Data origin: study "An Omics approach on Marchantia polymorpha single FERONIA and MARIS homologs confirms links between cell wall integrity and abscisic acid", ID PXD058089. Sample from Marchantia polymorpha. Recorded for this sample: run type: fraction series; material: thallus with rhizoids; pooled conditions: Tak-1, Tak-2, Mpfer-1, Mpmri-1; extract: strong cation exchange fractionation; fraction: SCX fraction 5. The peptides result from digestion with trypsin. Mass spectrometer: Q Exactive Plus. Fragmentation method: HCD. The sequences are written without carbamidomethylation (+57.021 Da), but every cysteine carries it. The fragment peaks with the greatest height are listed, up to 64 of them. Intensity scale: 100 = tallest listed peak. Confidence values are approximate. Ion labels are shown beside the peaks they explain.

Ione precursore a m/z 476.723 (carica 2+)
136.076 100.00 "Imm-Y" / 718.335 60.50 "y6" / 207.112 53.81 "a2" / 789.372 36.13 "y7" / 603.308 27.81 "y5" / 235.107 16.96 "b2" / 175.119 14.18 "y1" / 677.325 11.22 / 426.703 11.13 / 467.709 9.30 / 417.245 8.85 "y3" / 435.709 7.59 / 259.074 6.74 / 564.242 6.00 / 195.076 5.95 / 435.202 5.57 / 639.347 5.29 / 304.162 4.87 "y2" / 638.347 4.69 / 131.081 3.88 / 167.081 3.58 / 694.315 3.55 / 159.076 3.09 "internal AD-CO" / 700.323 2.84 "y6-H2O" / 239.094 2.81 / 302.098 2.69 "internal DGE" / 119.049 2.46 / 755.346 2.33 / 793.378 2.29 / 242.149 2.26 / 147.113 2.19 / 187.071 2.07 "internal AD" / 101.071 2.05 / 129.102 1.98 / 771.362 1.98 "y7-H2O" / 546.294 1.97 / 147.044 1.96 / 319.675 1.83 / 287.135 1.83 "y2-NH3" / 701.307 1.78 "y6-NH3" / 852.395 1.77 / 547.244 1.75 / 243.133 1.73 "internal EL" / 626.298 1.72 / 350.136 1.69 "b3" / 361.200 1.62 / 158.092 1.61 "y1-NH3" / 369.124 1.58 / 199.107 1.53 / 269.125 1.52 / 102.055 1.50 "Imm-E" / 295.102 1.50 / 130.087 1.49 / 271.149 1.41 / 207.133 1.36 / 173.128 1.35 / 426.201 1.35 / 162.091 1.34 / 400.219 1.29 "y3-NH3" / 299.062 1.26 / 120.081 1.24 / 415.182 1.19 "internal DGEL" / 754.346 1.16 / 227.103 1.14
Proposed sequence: YADGELER
How sure: 99%
Mods: none | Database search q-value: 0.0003 | Source protein: RRM domain-containing protein (AXG93_961s1360, A0A176VRX0) | Protein positions: 102-109